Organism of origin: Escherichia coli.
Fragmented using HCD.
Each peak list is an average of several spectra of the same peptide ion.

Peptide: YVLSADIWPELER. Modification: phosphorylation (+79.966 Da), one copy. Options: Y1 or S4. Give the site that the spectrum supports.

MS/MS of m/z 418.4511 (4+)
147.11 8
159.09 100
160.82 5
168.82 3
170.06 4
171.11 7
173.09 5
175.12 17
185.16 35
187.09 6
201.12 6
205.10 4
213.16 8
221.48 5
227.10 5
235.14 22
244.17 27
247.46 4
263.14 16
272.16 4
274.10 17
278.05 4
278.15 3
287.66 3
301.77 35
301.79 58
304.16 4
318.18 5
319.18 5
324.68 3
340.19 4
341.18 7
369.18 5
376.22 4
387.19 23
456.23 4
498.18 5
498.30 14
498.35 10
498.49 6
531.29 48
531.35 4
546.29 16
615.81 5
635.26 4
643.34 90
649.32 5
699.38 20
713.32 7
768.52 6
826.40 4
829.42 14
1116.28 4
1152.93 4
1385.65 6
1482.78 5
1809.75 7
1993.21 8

The assignment to S4 agrees with b(2) at 263.14 and b(3) at 376.22, while the assignment to Y1 does not. Site = S4; peptide = YVLS(+79.97)ADIWPELER.

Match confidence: 99%
Identified fragments: 159.09 immonium W; 175.12 y(1); 235.14 a(2); 263.14 b(2); 304.16 y(2); 340.19 int PEL; 376.22 b(3); 546.29 y(4); 643.34 y(5); 829.42 y(6)